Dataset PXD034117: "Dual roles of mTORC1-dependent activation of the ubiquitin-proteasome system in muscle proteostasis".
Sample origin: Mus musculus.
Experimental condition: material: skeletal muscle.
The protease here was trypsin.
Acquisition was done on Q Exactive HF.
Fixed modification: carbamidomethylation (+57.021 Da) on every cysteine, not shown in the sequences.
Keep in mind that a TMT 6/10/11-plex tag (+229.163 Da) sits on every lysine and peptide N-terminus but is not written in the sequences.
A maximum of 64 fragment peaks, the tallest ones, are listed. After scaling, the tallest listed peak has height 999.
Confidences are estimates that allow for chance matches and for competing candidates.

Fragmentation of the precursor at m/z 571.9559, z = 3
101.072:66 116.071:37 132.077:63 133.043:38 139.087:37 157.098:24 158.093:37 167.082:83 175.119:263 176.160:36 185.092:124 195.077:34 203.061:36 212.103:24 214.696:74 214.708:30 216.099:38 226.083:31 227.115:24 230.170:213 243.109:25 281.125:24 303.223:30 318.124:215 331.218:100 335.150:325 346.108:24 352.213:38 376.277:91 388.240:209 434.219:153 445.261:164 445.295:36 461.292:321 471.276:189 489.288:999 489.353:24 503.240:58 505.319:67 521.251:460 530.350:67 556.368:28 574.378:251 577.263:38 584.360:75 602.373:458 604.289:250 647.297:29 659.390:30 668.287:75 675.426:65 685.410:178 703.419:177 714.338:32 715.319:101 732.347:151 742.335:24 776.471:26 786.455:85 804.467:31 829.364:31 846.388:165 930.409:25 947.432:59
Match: TGTLTTNQM[Oxidation]SVCR
How sure: confident
Lower-ranked matches: n/a
Modified residues: oxidation on M9 | Formula: C65[13C]4H121N20[15N]O25S2 | Calculated mass: 1712.8388 Da | Precursor mass error: +4.1 ppm | Cleavages seen: 11 of 12 | Measured neutral mass: 1712.846 Da | Residues whose order the peaks leave open: N7-Q8
Fragment assignments: Imm-Q = 101.072; Imm-C(cam) = 133.043; y1-NH3 = 158.093; y1 = 175.119; internal TN = 216.099; cleaved tag = 230.170; internal NQ = 243.109; a1 = 303.223; y2-NH3 = 318.124; b1 = 331.218; y2 = 335.150; b2 = 388.240; y3 = 434.219; a3 = 461.292; b3-H2O = 471.276; b3 = 489.288; y4-H2O = 503.240; y4 = 521.251; a4 = 574.378; b4-H2O = 584.360; b4 = 602.373; y10-H2O++ = 604.289; y5 = 668.287; a5 = 675.426; b5-H2O = 685.410; b5 = 703.419; y6-CH4SO = 732.347; a6 = 776.471; b6-H2O = 786.455; b6 = 804.467; y7-CH4SO = 846.388; y8-CH4SO = 947.432